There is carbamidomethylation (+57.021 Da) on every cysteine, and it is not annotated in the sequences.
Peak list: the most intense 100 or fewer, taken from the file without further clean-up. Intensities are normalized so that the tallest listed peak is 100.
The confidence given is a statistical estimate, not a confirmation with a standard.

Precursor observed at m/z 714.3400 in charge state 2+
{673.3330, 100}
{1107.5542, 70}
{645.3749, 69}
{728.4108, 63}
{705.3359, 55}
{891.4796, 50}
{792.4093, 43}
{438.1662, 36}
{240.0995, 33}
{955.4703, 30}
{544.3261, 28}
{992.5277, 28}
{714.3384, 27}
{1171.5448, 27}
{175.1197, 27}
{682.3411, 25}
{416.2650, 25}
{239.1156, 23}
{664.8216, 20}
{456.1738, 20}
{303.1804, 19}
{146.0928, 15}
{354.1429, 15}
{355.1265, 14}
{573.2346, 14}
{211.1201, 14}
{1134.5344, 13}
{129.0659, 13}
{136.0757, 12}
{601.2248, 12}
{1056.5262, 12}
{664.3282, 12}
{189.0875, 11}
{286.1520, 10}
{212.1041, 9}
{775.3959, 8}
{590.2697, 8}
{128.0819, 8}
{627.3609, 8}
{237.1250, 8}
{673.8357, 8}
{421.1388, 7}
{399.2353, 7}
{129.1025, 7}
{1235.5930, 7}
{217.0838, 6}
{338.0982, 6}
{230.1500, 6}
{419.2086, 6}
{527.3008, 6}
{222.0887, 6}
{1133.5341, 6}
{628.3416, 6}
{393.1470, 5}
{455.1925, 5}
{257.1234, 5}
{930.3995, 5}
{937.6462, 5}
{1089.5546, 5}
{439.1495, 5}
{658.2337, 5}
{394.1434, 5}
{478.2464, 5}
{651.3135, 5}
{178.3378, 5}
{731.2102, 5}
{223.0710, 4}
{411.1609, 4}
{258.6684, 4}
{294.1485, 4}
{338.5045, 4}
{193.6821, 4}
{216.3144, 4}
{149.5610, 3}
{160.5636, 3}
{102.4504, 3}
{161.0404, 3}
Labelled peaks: 136.0757 imm Y; 175.1197 y1; 189.0875 internal DT-CO; 217.0838 internal DT; 239.1156 b2-H2O; 240.0995 b2-NH3; 257.1234 b2; 286.1520 y2-NH3; 303.1804 y2; 354.1429 b3-H2O; 355.1265 b3-NH3; 399.2353 y3-NH3; 416.2650 y3; 455.1925 b4-H2O; 456.1738 b4-NH3; 478.2464 y7(2+); 527.3008 y4-NH3; 544.3261 y4; 627.3609 y5-H2O; 628.3416 y5-NH3; 645.3749 y5; 682.3411 prec-CH4SO(2+); 705.3359 prec-H2O(2+); 714.3384 prec(2+); 728.4108 y6-CH4SO; 775.3959 y6-NH3; 792.4093 y6; 891.4796 y7-CH4SO; 955.4703 y7; 992.5277 y8-CH4SO; 1056.5262 y8; 1107.5542 y9-CH4SO; 1171.5448 y9
Proposed sequence: QQDTYM[+15.9949]TQLQR (very strong)
Mods: oxidation on M6; Calculated monoisotopic mass: 1426.6511 Da; Observed mass: 1426.665 Da; Order taken from the database: none

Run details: The peptides come from proteins digested with trypsin. Recorded with HCD fragmentation (instrument: Orbitrap Fusion Lumos).